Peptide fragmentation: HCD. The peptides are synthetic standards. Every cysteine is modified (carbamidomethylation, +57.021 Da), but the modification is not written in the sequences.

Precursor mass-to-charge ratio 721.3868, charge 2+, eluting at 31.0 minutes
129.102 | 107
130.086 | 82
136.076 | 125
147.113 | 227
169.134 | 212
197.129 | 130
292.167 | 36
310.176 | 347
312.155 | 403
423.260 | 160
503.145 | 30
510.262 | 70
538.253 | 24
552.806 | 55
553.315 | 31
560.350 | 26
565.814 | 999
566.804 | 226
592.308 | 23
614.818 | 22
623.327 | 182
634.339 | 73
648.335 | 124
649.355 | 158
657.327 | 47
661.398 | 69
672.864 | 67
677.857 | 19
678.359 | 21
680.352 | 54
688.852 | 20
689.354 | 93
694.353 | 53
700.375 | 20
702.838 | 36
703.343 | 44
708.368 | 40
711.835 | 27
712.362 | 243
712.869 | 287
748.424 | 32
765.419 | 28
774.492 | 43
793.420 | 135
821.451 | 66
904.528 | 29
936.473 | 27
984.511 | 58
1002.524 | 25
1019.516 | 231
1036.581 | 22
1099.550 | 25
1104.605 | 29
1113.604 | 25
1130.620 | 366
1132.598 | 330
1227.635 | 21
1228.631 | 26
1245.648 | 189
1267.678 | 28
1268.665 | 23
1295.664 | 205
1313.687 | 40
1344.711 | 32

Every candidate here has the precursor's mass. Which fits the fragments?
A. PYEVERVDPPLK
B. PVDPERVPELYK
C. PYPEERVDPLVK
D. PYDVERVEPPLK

PVDPERVPELYK, listed as B. Compare the matched b and y ions: 5 for A, 23 for B, 5 for C and 5 for D.

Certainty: high
Peak assignments:
129.10: y1-H2O
130.09: y1-NH3
136.08: imm Y
147.11: y1
169.13: a2
197.13: b2
292.17: y2-H2O
310.18: y2
312.16: b3
423.26: y3
510.26: b9++
538.25: b5
565.81: y9++
566.80: b10++
614.82: y10-NH3++
623.33: y10++
648.34: b11++
649.36: y5
672.86: y11++
694.35: b6
708.37: int PERVPE
712.87: parent-NH3++
748.42: y6
793.42: b7
904.53: y7
1019.52: b9
1104.61: a10
1130.62: y9
1132.60: b10
1227.64: y10-H2O
1228.63: y10-NH3
1245.65: y10
1295.66: b11
1344.71: y11